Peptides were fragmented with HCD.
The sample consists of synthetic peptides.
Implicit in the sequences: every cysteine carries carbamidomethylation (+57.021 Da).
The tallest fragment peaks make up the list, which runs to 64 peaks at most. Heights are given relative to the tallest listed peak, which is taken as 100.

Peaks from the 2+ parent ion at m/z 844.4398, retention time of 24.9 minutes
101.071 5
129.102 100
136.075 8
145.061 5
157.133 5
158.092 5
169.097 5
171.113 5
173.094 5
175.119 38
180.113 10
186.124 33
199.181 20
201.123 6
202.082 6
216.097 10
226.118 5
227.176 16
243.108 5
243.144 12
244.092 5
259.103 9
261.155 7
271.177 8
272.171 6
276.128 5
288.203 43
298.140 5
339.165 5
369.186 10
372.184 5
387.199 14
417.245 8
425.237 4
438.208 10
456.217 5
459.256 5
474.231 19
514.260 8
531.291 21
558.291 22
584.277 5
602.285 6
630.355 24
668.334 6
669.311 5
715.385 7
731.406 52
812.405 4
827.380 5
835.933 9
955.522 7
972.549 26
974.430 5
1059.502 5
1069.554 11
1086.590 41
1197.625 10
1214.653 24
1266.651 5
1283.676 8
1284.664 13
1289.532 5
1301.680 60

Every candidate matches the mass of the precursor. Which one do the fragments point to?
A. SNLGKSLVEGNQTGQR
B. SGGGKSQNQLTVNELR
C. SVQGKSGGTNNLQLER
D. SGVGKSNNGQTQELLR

It's B: SGGGKSQNQLTVNELR. Count of matched b and y ions: 3 for A, 17 for B, 3 for C and 3 for D.

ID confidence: 0.99
Annotation: 175.119 y1 +R | 288.203 y2 +L | 417.245 y3 +E | 531.291 y4 +N | 630.355 y5 +V | 731.406 y6 +T | 972.549 y8 +QL | 1086.590 y9 +N | 1214.653 y10 +Q | 1301.680 y11 +S | 715.385 y12++ +K | 145.061 b2 +SG | 202.082 b3 +G | 259.103 b4 +G | 387.199 b5 +K | 474.231 b6 +S | 602.285 b7 +Q | 158.092 y1-NH3 | 271.177 y2-NH3 | 514.260 y4-NH3 | 955.522 y8-NH3 | 1069.554 y9-NH3 | 1197.625 y10-NH3 | 1283.676 y11-H2O | 1284.664 y11-NH3 | 369.186 b5-H2O | 456.217 b6-H2O | 584.277 b7-H2O | 835.933 p-NH3++ | 186.124 internal GK | 201.123 internal TV | 216.097 internal SQ | 243.108 internal QN | 243.144 internal GGK | 244.092 internal NE | 101.071 Q immonium